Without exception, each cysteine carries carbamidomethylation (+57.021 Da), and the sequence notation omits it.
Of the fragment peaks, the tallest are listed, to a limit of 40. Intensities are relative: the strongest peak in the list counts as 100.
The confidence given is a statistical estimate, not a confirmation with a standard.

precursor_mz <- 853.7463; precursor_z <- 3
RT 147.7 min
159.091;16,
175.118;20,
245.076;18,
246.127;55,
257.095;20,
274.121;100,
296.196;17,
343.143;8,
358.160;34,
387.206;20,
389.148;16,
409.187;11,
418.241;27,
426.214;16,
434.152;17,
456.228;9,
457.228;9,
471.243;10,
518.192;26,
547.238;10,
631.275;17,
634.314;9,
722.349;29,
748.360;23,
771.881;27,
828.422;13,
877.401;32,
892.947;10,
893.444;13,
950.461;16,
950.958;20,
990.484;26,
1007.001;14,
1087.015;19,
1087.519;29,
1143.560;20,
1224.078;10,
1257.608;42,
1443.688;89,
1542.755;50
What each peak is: 159.091 = immonium W, 175.118 = y1, 245.076 = internal DE, 246.127 = a2, 274.121 = b2, 358.160 = internal LDE, 387.206 = b3, 389.148 = internal CLD, 418.241 = y3, 434.152 = internal CLC, 457.228 = internal DEIV, 471.243 = internal LDEI, 518.192 = internal CLDE, 547.238 = b4, 634.314 = y5, 722.349 = y12++, 748.360 = y6, 771.881 = y13++, 828.422 = y14++, 877.401 = y7, 892.947 = y15++, 893.444 = y15++ isotope, 950.461 = y16++, 950.958 = y16++ isotope, 990.484 = y8, 1007.001 = y17++, 1087.015 = y18++, 1087.519 = y18++ isotope, 1143.560 = y19++, 1257.608 = y11, 1443.688 = y12, 1542.755 = y13
Possible identities:
- ICLCLDEIVWN[Ammonia-loss]GLLENTDKDR, probability 65%
- another sequence or form, probability 35%
Measured neutral mass: 2558.217 Da

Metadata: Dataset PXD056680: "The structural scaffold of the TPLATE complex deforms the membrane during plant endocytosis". The sample derives from Arabidopsis thaliana. The digestion used trypsin.